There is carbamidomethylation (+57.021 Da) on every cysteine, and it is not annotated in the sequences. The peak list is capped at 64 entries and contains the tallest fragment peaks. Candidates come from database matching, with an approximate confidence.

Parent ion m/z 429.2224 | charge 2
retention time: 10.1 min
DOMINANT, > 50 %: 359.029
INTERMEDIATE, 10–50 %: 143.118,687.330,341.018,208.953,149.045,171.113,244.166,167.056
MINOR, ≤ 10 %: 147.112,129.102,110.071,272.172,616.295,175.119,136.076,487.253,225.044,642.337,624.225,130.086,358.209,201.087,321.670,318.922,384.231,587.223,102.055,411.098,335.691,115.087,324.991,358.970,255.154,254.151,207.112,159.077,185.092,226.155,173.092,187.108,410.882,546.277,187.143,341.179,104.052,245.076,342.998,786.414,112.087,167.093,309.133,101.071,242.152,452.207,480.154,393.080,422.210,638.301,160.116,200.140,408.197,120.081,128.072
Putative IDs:
1) AVAEENPK: 0.99
Calculated monoisotopic mass: 856.4290 Da
Mass error: +1.4 ppm
Matched intensity: 35%
Bonds covered: 6 of 7
Species: Homo sapiens
Observed mass: 856.430 Da
Order not fixed by the main ion series: A1-V2
Matched peaks:
- 102.055: imm(E)
- 129.102: y1-H2O+
- 130.086: y1-NH3+
- 143.118: a2+
- 147.112: y1+
- 171.113: b2+
- 226.155: y2-H2O+
- 242.152: b3+
- 244.166: y2+
- 341.179: y3-NH3+
- 358.209: y3+
- 487.253: y4+
- 616.295: y5+
- 687.330: y6+

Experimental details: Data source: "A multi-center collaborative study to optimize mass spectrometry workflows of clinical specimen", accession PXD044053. Sampled organism(s): Homo sapiens. Protein cleavage by trypsin. Dissociation method: HCD.